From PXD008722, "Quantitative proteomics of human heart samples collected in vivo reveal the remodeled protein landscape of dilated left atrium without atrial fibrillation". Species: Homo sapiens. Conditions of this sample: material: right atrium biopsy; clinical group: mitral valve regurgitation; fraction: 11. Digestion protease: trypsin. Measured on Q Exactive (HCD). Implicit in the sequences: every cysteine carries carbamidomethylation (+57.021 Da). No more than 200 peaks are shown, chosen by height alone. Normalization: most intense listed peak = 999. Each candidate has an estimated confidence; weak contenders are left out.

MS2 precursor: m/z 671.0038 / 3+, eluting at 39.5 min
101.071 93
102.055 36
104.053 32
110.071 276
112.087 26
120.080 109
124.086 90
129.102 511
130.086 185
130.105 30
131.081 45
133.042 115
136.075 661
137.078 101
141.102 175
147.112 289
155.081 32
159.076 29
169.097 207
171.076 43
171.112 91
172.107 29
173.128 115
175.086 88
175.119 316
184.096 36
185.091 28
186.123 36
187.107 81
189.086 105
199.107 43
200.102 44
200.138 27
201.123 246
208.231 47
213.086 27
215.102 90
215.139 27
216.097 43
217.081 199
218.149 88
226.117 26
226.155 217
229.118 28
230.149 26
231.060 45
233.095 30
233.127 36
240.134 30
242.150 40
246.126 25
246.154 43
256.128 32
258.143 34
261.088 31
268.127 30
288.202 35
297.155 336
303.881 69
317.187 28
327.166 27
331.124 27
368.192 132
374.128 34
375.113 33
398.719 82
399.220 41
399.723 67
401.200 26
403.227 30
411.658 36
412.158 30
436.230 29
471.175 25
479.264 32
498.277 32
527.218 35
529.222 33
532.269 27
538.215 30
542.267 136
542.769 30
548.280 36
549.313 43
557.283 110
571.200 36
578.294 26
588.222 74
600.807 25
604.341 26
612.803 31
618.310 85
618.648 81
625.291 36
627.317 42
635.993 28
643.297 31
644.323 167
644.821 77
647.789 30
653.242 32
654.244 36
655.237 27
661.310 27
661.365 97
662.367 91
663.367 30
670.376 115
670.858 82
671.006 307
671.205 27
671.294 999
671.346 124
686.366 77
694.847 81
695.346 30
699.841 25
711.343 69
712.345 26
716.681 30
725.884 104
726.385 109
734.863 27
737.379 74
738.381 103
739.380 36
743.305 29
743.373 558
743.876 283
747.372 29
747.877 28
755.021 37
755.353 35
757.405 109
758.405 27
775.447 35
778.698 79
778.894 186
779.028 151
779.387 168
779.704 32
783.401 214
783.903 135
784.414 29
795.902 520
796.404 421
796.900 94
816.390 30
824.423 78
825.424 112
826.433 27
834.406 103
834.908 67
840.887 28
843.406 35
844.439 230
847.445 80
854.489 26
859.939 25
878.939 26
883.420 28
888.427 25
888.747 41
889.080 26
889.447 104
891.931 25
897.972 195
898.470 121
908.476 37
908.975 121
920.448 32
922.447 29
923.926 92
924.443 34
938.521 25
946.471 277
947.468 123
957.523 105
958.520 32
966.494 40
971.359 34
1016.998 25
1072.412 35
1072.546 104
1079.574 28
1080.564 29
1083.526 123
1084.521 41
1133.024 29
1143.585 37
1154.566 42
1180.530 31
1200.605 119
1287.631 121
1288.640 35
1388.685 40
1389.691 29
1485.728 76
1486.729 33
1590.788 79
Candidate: SAPAQAPTSGADLSAHLW[Trp->Kynurenin]AR (highly likely, 85%); alternatively something else (less likely, 15%)
Mass error: -1.2 ppm | Cleavages seen: 18 of 19 | From protein: Isoform 2 of 5'-nucleotidase domain-containing protein 2 (NT5DC2, Q9H857-2) | Precursor neutral mass: 2009.990 Da | Residues the ladder does not order: S1-A2
Marked peaks: 101.071 imm Q, 110.071 imm H, 112.087 imm R-NH3, 131.081 a2, 159.076 b2, 175.119 y1, 216.097 int. SGA, 240.134 int. APA, 246.154 y2, 256.128 b3, 297.155 int. PAQ, 327.166 b4, 331.124 int. SGAD, 368.192 int. APAQ, 436.230 y3, 479.264 y8²⁺, 529.222 int. PTSGAD, 549.313 y4, 600.807 y11²⁺, 618.310 y18³⁺, 618.648 y18³⁺ 13C, 644.323 y12²⁺, 644.821 y12²⁺ 13C, 671.006 prec³⁺, 671.346 prec³⁺ 13C, 686.366 y5, 694.847 y13²⁺, 695.346 y13²⁺ 13C, 734.863 y14-NH3²⁺, 743.373 y14²⁺, 743.876 y14²⁺ 13C, 757.405 y6, 758.405 y6 13C, 778.894 y15²⁺, 834.406 y16-NH3²⁺, 834.908 y16-NH3²⁺ 13C, 844.439 y7, 883.420 b18²⁺, 957.523 y8, 958.520 y8 13C, 1072.546 y9, 1143.585 y10, 1200.605 y11, 1287.631 y12, 1288.640 y12 13C, 1388.685 y13, 1389.691 y13 13C, 1485.728 y14, 1486.729 y14 13C